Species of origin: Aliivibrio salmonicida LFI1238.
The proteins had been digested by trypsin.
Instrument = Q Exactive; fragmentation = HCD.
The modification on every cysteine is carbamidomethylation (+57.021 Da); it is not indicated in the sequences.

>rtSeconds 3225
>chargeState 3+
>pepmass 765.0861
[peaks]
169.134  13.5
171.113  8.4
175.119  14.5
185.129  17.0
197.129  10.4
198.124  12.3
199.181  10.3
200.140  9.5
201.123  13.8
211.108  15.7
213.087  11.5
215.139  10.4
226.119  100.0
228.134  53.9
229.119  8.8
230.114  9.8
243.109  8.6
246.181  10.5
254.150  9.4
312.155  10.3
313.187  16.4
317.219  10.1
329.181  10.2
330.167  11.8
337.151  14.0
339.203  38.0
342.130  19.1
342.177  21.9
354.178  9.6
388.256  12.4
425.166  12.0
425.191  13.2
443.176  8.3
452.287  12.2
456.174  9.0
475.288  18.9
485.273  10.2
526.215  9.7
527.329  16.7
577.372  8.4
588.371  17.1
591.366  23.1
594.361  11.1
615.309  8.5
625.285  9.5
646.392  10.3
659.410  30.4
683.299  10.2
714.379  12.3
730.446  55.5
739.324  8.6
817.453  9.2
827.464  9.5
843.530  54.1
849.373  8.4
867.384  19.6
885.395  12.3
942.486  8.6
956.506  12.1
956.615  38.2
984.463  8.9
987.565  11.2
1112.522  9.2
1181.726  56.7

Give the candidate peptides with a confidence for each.
VQNPDETTVQPQIIAAISAAVK (confidence 0.99)

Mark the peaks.
246.181: y2
317.219: y3
388.256: y4
475.288: y5
588.371: y6
659.410: y7
730.446: y8
843.530: y9
956.615: y10
1181.726: y12
591.366: y12++
228.134: b2
342.177: b3
683.299: b6
885.395: b8
984.463: b9
1112.522: b10
646.392: y13-H2O++
211.108: b2-NH3
867.384: b8-H2O
200.140: a2
171.113: internal AV
185.129: internal IA
198.124: internal QP-CO
201.123: internal TV
213.087: internal PD
226.119: internal QP
230.114: internal SAA
243.109: internal QN
329.181: internal TVQ
339.203: internal PQI
342.130: internal PDE
354.178: internal QPQ
443.176: internal PDET
452.287: internal PQII
456.174: internal NPDE
594.361: internal PQIIAA